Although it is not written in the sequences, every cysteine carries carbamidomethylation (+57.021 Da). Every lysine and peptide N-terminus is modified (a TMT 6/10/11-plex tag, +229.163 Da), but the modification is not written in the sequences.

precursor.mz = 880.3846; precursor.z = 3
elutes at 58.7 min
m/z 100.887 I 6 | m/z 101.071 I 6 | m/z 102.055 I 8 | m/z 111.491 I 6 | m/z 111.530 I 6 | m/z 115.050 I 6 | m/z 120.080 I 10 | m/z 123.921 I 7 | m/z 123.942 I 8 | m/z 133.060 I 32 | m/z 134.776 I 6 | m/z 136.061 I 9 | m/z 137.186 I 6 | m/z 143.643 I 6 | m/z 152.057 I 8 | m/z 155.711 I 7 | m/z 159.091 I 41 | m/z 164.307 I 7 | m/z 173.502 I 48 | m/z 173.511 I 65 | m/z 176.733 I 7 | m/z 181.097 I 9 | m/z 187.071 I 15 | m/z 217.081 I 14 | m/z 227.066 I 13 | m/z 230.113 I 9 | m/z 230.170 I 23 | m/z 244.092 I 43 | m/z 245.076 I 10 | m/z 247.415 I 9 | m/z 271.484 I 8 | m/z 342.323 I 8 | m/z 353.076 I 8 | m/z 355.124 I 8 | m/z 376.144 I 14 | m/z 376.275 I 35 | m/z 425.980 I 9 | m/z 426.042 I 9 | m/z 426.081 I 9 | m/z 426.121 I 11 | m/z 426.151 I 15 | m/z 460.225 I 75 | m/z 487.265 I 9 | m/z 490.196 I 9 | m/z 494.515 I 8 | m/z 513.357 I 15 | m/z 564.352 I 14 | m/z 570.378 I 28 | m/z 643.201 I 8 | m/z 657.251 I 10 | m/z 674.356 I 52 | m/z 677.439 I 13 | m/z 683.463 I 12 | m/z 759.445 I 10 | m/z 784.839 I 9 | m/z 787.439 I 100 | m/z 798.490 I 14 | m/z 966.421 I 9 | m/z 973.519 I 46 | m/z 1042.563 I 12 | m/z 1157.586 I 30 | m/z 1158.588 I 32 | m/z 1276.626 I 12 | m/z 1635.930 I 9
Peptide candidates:
1. DN(+0.98)LTLWTSDTQGDEAEAGEGGEN, probability 90%
Modified residues: deamidation on N2; Formula: C105[13C]4H164N27[15N]O48; Monoisotopic mass: 2638.1357 Da; Precursor error: -1.4 ppm; Bonds covered: 7 of 22; Taxon: Homo sapiens
Assigned peaks: 133.060 y_1; 376.144 y_4; 460.225 b_2; 674.356 b_4; 787.439 b_5; 973.519 b_6; 1276.626 b_9; 115.050 y_1-H2O; 244.092 y_2-H2O; 245.076 y_2-NH3; 759.445 a_5; 490.196 internal WTSD; 101.071 immonium Q; 102.055 immonium E; 159.091 immonium W; 230.170 intact tag

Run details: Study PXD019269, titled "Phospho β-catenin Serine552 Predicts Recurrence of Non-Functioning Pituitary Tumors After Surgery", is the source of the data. Organism of origin: Homo sapiens. The sample: material: pituitary tumour tissue; clinical group: non-functioning pituitary tumour; extract: TiO2 phosphopeptide enrichment; tmt channels: non-invasive/non-recurrent (126), invasive (127, 129), recurrent (130); fraction: bRPLC fraction 9. The proteins underwent trypsin digestion. The mass spectrometer used was LTQ Orbitrap, with HCD as the fragmentation method.